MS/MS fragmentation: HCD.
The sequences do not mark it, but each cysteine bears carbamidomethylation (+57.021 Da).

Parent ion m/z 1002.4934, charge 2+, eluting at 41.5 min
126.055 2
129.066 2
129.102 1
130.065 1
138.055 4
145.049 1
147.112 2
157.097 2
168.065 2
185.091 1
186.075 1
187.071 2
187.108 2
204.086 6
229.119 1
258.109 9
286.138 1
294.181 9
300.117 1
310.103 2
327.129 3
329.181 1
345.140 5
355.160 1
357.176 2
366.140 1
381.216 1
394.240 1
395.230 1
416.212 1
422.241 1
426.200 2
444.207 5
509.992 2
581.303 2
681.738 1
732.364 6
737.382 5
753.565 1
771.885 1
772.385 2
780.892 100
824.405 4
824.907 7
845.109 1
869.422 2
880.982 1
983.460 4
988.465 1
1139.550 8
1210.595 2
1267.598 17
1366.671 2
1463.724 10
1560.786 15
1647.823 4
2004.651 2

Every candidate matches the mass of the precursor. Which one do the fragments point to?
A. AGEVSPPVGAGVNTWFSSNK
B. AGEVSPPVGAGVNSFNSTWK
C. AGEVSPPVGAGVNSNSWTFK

C (AGEVSPPVGAGVNSNSWTFK). b and y ions matched: 18 for A, 18 for B and 21 for C.

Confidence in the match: 99%
Ions assigned: 147.112 y1 +K, 294.181 y2 +F, 395.230 y3 +T, 581.303 y4 +W, 869.422 y7 +SNS, 983.460 y8 +N, 1139.550 y10 +GV, 1210.595 y11 +A, 1267.598 y12 +G, 1366.671 y13 +V, 1463.724 y14 +P, 732.364 y14^2, 1560.786 y15 +P, 780.892 y15^2, 1647.823 y16 +S, 824.405 y16^2, 129.066 b2 +AG, 258.109 b3 +E, 357.176 b4 +V, 444.207 b5 +S, 737.382 b8 +PPV, 129.102 y1-H2O, 771.885 y15-H2O^2, 772.385 y15-NH3^2, 426.200 b5-H2O, 329.181 a4, 416.212 a5, 157.097 int(VG), 185.091 int(SP), 187.071 int(GE), 187.108 int(VS), 229.119 int(EV), 286.138 int(GEV), 381.216 int(VSPP), 422.241 int(PPVGA), 824.907 y16^2 iso1